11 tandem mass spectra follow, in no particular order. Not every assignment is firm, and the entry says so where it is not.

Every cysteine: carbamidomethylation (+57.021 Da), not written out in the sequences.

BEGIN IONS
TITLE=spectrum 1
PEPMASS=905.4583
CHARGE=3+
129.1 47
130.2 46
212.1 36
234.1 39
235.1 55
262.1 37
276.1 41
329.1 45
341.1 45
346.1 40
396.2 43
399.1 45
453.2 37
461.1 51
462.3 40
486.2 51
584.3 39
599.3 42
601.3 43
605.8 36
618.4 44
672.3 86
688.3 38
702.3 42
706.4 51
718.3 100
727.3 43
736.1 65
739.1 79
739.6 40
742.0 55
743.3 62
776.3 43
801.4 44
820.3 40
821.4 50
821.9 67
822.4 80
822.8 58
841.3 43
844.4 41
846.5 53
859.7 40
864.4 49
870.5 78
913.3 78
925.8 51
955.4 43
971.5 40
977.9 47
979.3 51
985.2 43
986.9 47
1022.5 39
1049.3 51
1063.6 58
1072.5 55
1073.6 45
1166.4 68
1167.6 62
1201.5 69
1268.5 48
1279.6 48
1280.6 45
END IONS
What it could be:
  KFGCQGILFDLPHEVETAPNNISK: almost certain
Protein match: Hydroxyneurosporene-O-methyltransferase (Tery_2966, Q110F0)
Precursor neutral mass: 2713.353 Da
Annotated peaks: y1-H2O+ 129.1, y2+ 234.1, b2+ 276.1, b7++ 396.2, y4+ 461.1, y6+ 672.3, y13++ 718.3, y7+ 743.3, b14++ 821.9, y8+ 844.4, b17++ 986.9, b18++ 1022.5, y10+ 1072.5, y10+ iso1 1073.6, y11+ 1201.5, b11+ 1279.6, b11+ iso1 1280.6

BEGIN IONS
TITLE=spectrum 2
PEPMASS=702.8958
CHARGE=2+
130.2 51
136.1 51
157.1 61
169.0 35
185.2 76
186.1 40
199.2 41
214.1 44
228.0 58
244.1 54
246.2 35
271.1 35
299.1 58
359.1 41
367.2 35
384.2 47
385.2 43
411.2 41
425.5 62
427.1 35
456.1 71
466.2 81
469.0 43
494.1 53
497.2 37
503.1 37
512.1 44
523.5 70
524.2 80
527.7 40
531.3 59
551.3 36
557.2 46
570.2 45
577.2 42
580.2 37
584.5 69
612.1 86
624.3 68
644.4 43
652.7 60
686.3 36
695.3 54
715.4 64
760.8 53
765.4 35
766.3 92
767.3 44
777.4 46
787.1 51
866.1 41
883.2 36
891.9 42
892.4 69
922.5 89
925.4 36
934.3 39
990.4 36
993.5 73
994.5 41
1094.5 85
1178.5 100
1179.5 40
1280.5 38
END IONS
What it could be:
  IAAGVAGVAATGYGVK: almost certain
Protein match: Uncharacterized protein (Tery_3659, Q10YF3)
Precursor neutral mass: 1403.777 Da
Annotated peaks: immonium Y 136.1, a2+ 157.1, b2+ 185.2, a3+ or y2-H2O+ 228.0, y2+ 246.2, y4+ 466.2, y6+ 624.3, y7+ 695.3, y8+ 766.3, y8+ iso1 767.3, y10+ 922.5, y11+ 993.5, y11+ iso1 994.5

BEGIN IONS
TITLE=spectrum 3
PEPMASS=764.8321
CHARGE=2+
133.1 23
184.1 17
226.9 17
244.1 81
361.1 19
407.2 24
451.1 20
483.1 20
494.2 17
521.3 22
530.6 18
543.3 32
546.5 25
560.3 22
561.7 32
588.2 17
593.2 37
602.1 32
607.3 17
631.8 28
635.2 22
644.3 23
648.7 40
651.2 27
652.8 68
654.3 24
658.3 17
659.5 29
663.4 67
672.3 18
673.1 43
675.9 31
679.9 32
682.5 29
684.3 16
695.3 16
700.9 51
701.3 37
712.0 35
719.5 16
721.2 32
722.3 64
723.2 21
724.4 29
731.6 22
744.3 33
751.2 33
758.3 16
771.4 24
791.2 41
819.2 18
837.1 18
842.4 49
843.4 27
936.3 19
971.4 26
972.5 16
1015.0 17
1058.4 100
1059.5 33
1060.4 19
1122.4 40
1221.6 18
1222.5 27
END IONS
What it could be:
  DQYSEAIDVM(ox)GER: highly likely
Protein match: Uncharacterized protein (Tery_2286, Q112R3)
Precursor neutral mass: 1527.650 Da
Annotated peaks: b2-NH3+ 226.9, b2+ 244.1, y3+ 361.1, b3+ 407.2, b4+ 494.2, y10++ 561.7, y5+ 607.3, y6+ 722.3, y6+ iso1 723.2, y10+ 1122.4

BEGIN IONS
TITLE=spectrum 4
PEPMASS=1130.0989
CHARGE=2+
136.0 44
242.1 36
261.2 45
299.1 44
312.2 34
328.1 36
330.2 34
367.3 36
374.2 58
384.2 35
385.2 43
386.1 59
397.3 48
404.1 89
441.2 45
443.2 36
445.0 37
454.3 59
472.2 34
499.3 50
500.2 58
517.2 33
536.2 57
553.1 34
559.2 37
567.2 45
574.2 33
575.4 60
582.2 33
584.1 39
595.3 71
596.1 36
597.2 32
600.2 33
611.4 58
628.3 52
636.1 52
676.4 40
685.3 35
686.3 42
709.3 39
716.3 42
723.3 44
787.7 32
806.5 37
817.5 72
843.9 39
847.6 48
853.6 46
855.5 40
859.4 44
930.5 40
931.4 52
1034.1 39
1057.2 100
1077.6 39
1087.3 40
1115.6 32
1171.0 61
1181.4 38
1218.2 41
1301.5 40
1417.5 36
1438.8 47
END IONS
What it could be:
  LSDNSIQPTLLM(ox)LNESIINK: highly likely
Protein match: DRTGG (Tery_2747, Q110Z4)
Precursor neutral mass: 2258.183 Da
Annotated peaks: y2+ 261.2, y3+ 374.2, b5-H2O+ 499.3, b5-NH3+ 500.2, b5+ 517.2, y5+ 574.2, y7+ 817.5, b8+ 855.5, y8+ 930.5, y9+ 1077.6

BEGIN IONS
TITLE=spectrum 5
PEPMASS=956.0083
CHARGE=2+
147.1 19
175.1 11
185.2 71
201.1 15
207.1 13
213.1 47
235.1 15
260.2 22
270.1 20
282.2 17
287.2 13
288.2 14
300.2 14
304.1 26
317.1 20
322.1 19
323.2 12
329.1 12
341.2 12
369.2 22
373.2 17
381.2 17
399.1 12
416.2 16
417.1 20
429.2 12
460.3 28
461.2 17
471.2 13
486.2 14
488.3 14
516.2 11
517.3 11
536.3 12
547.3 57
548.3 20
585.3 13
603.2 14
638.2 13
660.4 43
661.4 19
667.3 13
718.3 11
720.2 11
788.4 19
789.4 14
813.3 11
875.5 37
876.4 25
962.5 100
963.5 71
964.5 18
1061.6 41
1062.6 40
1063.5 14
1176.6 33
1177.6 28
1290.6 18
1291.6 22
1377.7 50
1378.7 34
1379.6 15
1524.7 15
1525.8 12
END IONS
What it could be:
  VLSSFSNDVSSQLSSLLK: almost certain
Protein match: Late competence development protein ComFB (Tery_1169, Q116P4)
Precursor neutral mass: 1910.002 Da
Annotated peaks: y1+ 147.1, a2+ 185.2, b2+ 213.1, y2+ 260.2, b3-H2O+ 282.2, b3+ 300.2, b4-H2O+ 369.2, y3+ 373.2, y4+ 460.3, b5-H2O+ 516.2, y5+ 547.3, y5+ iso1 548.3, b6-H2O+ 603.2, y6+ 660.4, y6+ iso1 661.4, b7-NH3+ 718.3, y7+ 788.4, y8+ 875.5, y8+ iso1 876.4, y9+ 962.5, y9+ iso1 963.5, y10+ 1061.6, y11+ 1176.6, y11+ iso1 1177.6, y12+ 1290.6, y13+ 1377.7, y13+ iso1 1378.7, y14+ 1524.7, y14+ iso1 1525.8

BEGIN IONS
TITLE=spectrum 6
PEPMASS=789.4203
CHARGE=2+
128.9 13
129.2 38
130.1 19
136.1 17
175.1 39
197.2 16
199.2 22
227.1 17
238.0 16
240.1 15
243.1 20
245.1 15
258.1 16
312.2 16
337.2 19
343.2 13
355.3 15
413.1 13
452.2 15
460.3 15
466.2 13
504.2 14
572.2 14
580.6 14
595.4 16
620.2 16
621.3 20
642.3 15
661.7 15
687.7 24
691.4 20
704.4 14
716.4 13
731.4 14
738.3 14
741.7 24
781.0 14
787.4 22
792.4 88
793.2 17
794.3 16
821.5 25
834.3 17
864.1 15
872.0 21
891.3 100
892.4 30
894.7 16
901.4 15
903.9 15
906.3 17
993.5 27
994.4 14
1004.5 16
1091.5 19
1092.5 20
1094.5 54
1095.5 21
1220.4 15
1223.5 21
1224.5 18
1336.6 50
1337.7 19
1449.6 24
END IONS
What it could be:
  KLLETSDPVYAWR: almost certain
Protein match: Glutathione S-transferase-like (Tery_4017, Q10XI9)
Precursor neutral mass: 1576.826 Da
Annotated peaks: immonium Y 136.1, y1+ 175.1, b3-H2O+ 337.2, y2-H2O+ 343.2, b3+ 355.3, b4-H2O+ 466.2, y4+ 595.4, b7+ 787.4, y7+ 906.3, y8+ 993.5, y8+ iso1 994.4, y9+ 1094.5, y9+ iso1 1095.5, y10+ 1223.5, y10+ iso1 1224.5, y11+ 1336.6, y11+ iso1 1337.7, y12+ 1449.6

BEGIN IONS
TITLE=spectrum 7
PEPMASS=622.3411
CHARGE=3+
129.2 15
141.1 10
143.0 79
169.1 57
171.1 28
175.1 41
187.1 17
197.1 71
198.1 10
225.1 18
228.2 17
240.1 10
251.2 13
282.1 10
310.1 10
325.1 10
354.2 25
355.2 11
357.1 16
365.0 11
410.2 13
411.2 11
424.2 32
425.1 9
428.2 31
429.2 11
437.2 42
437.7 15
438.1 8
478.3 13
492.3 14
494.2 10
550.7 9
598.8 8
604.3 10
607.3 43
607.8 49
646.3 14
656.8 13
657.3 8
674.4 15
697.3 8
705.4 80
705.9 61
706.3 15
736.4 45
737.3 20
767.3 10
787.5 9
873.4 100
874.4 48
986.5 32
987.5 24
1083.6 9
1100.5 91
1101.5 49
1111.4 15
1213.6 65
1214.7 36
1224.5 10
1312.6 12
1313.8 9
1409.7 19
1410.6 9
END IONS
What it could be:
  GLEGVPVINLHLWFDR: almost certain
Protein match: Phytoene dehydrogenase (Tery_4011, Q10XJ3)
Precursor neutral mass: 1864.001 Da
Annotated peaks: a2+ 143.0, b2+ 171.1, y1+ 175.1, b3-H2O+ 282.1, b4+ 357.1, y3+ 437.2, y8++ 550.7, y9++ 607.8, y10++ 656.8, y11++ 705.4, y5+ 736.4, y5+ iso1 737.3, y6+ 873.4, y6+ iso1 874.4, y7+ 986.5, y7+ iso1 987.5, y8-NH3+ 1083.6, y8+ 1100.5, y8+ iso1 1101.5, y9+ 1213.6, y9+ iso1 1214.7, y10+ 1312.6, y10+ iso1 1313.8, y11+ 1409.7, y11+ iso1 1410.6

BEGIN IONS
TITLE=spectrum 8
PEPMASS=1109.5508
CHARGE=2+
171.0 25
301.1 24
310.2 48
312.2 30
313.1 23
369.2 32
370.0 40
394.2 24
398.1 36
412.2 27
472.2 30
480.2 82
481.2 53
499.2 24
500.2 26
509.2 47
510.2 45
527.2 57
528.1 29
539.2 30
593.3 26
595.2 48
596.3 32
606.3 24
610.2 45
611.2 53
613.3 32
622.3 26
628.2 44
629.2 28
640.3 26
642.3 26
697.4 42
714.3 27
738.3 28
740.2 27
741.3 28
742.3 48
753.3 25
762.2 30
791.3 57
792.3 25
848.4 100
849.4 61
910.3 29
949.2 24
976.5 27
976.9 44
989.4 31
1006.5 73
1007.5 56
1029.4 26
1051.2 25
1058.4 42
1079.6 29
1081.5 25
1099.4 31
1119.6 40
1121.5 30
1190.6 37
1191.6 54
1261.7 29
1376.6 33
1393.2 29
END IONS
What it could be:
  TPNGEELTDAAIGTGPVDAVYK: almost certain
Protein match: 2-isopropylmalate synthase (leuA, Q112U2)
Precursor neutral mass: 2217.087 Da
Annotated peaks: a2+ 171.0, y2+ 310.2, b3+ 313.1, b4+ 370.0, y4+ 480.2, b5+ 499.2, y5+ 595.2, b6-H2O+ 610.2, b6-NH3+ 611.2, y13-H2O++ 622.3, b6+ 628.2, b7+ 741.3, y7+ 791.3, y7+ iso1 792.3, y8+ 848.4, y8+ iso1 849.4, y10+ 1006.5, y10+ iso1 1007.5, b11-H2O+ 1081.5, b11+ 1099.4, y11+ 1119.6, y12+ 1190.6, y13+ 1261.7, y14+ 1376.6

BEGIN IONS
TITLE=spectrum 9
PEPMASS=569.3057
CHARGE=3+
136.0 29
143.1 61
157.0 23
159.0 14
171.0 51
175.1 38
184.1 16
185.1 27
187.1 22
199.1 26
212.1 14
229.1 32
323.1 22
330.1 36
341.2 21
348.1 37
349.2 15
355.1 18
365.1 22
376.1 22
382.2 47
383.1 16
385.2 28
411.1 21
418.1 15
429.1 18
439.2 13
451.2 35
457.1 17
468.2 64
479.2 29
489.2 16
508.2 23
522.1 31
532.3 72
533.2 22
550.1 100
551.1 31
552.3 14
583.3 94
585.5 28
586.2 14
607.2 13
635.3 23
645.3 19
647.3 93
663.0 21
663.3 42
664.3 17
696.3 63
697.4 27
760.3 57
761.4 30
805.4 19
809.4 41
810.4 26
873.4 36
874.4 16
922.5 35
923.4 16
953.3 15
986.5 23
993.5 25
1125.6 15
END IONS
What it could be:
  GIPSYMAILLDM(ox)PLR: almost certain
Protein match: DNA-directed RNA polymerase subunit gamma (rpoC1, Q110H2)
Precursor neutral mass: 1704.895 Da
Annotated peaks: immonium Y 136.0, a2+ 143.1, y1-H2O+ 157.0, b2+ 171.0, y1+ 175.1, b4+ 355.1, y3+ 385.2, y4+ 532.3, y4+ iso1 533.2, y5+ 647.3, y6+ 760.3, y6+ iso1 761.4, y7+ 873.4, y7+ iso1 874.4, y8+ 986.5

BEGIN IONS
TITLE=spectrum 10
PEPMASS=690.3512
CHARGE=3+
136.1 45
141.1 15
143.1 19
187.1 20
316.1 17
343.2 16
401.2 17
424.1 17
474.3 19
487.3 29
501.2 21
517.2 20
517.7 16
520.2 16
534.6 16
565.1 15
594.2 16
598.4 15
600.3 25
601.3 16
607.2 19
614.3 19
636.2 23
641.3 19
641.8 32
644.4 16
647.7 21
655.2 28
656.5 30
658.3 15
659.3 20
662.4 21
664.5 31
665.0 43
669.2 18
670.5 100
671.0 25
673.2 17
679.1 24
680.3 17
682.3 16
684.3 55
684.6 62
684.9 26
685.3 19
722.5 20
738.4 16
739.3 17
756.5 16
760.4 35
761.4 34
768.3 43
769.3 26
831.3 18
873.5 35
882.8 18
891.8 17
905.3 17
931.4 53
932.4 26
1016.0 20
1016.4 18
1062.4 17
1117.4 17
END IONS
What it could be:
  QLAM(ox)SNSYDAVICLGAVIK: about even
Precursor neutral mass: 2068.032 Da
Annotated peaks: immonium Y 136.1, y5+ 487.3, y6+ 600.3, b12++ 655.2, prec-H2O+++ 684.6, y7+ 760.4, y8+ 873.5

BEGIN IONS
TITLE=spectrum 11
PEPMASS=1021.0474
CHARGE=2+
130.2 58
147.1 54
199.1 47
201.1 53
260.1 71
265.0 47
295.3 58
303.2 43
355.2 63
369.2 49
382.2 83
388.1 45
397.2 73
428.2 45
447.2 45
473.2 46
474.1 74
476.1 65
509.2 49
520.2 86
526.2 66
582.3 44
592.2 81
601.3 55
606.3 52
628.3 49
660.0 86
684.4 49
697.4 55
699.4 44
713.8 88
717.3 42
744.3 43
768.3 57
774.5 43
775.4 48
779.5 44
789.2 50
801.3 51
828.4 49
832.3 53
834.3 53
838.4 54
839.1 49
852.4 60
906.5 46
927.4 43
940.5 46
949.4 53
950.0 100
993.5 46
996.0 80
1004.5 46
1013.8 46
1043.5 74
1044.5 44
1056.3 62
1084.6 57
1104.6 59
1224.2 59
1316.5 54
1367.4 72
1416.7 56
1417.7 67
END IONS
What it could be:
  GSPGNLVTEADKAAEEVIIK: highly likely
Protein match: Inositol-1-monophosphatase (Tery_0756, Q117Z0)
Precursor neutral mass: 2040.080 Da
Annotated peaks: y1+ 147.1, y2+ 260.1, y3-H2O+ 355.2, b6-NH3+ 509.2, b6+ 526.2, y5+ 601.3, y7+ 801.3, b9-NH3+ 838.4, y13+ 1416.7

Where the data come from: Organism(s): Trichodesmium erythraeum IMS101. The sample: strain: IMS101. Digested with trypsin. The data come from Orbitrap Fusion. Fragment masses are of low resolution, good to about 0.5 m/z.